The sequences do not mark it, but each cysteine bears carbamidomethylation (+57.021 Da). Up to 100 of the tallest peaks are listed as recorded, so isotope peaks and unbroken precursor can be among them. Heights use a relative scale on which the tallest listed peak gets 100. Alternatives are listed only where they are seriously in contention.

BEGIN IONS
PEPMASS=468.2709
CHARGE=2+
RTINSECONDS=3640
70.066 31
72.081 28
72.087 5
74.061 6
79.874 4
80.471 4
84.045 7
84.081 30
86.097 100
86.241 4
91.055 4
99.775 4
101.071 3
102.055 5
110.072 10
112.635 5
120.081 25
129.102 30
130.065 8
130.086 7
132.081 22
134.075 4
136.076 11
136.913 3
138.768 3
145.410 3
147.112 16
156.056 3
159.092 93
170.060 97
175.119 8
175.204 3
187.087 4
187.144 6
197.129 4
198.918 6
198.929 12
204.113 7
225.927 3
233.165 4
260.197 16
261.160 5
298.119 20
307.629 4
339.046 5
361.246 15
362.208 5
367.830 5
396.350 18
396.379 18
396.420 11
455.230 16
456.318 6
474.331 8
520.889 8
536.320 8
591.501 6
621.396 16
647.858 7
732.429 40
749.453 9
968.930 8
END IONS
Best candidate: WQFLTLK
Chance of being right: 0.99
Modifications: none
Molecular formula: C47H70N10O10
Theoretical neutral mass: 934.5276 Da
Mass error: -0.4 ppm
Bonds covered: 6 of 6
Precursor neutral mass: 934.527 Da
Order not shown by the fragments: none
Identified fragments: 74.061 (imm T), 84.045 (imm Q-NH3), 84.081 (imm K-NH3), 86.097 (imm L/I), 101.071 (imm Q), 120.081 (imm F), 129.102 (y1-H2O), 130.086 (y1-NH3), 147.112 (y1), 159.092 (imm W), 233.165 (int FL-CO), 260.197 (y2), 261.160 (int FL), 298.119 (b2-NH3), 361.246 (y3), 362.208 (int FLT), 456.318 (y4-H2O), 474.331 (y4), 621.396 (y5), 732.429 (y6-NH3), 749.453 (y6)

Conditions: Organism: Schistosoma mansoni. Recorded for this sample: material: esophageal fragment; time: adult, 45 days after mouse infection. The proteins underwent trypsin digestion.